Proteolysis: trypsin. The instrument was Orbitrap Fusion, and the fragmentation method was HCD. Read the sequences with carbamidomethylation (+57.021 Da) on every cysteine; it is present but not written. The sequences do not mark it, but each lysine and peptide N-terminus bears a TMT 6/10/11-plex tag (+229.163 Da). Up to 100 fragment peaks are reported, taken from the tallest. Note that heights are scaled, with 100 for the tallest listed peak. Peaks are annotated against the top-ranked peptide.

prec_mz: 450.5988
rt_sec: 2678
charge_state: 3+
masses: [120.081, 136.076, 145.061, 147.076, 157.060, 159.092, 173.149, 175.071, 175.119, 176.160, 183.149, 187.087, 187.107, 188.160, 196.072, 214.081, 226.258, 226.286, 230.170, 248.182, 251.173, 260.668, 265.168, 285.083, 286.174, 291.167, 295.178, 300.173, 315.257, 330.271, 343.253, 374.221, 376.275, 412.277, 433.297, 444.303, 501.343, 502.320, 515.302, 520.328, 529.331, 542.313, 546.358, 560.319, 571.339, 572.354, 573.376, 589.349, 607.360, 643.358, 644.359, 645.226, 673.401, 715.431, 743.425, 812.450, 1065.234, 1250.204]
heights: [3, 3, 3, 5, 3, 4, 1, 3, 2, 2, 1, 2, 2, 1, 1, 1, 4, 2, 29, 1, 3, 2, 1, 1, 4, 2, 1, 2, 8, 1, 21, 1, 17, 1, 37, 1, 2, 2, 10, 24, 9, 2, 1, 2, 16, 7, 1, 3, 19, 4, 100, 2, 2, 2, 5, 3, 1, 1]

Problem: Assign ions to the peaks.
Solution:
| m/z | ion |
|---|---|
| 376.28 | y(1)+ |
| 433.30 | y(2)+ |
| 520.33 | y(3)+ |
| 260.67 | y(3)++ |
| 607.36 | y(4)+ |
| 343.25 | b(1)+ |
| 529.33 | b(2)+ |
| 644.36 | b(3)+ |
| 743.43 | b(4)+ |
| 502.32 | y(3)-H2O+ |
| 589.35 | y(4)-H2O+ |
| 295.18 | y(4)-H2O++ |
| 812.45 | b(5)-H2O+ |
| 315.26 | a(1)+ |
| 501.34 | a(2)+ |
| 715.43 | a(4)+ |
| 145.06 | int(SG) |
| 147.08 | int(SS-CO) |
| 157.06 | int(SS-H2O) |
| 175.07 | int(SS) |
| 187.11 | int(VS) |
| 159.09 | W immonium |
| 230.17 | intact tag |

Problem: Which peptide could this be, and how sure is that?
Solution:
- IWDVSSGK | 99%

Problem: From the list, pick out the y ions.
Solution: y1, y2, y3 and y4.

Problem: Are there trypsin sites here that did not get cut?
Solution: There are none.

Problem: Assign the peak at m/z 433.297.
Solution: m/z 433.297 is identified as y(2)+, representing the last 2 residues (GK), charge 1+.